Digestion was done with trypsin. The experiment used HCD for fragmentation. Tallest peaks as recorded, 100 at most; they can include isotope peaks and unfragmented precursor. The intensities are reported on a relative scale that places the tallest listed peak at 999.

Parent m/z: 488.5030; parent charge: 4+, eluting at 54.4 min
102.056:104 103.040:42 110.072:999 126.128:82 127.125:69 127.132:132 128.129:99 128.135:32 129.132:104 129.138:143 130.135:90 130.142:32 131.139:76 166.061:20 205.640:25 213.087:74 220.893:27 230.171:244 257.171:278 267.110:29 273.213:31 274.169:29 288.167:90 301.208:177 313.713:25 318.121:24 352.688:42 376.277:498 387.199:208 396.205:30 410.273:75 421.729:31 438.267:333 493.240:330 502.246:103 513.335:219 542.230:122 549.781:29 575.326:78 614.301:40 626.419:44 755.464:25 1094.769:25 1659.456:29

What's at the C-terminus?
K = lysine.

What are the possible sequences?
[TMT6plex]-AHHES[Phospho]PDLELHK[TMT6plex]
Confidence: 0.99

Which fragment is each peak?
376.277 -> y1+, 513.335 -> y2+, 257.171 -> y2++, 626.419 -> y3+, 313.713 -> y3++, 755.464 -> y4+, 301.208 -> b1+, 438.267 -> b2+, 575.326 -> b3+, 288.167 -> b3++, 352.688 -> b4++, 542.230 -> b7++, 387.199 -> b5-H3PO4++, 493.240 -> b7-H3PO4++, 549.781 -> b8-H3PO4++, 614.301 -> b9-H3PO4++, 273.213 -> a1+, 410.273 -> a2+, 213.087 -> internal PD, 267.110 -> internal HE, 102.056 -> E immonium, 110.072 -> H immonium, 230.171 -> tag ion, 126.128 -> reporter ion, 127.125 -> reporter ion, 127.132 -> reporter ion, 128.129 -> reporter ion, 128.135 -> reporter ion, 129.132 -> reporter ion, 129.138 -> reporter ion, 130.135 -> reporter ion, 130.142 -> reporter ion, 131.139 -> reporter ion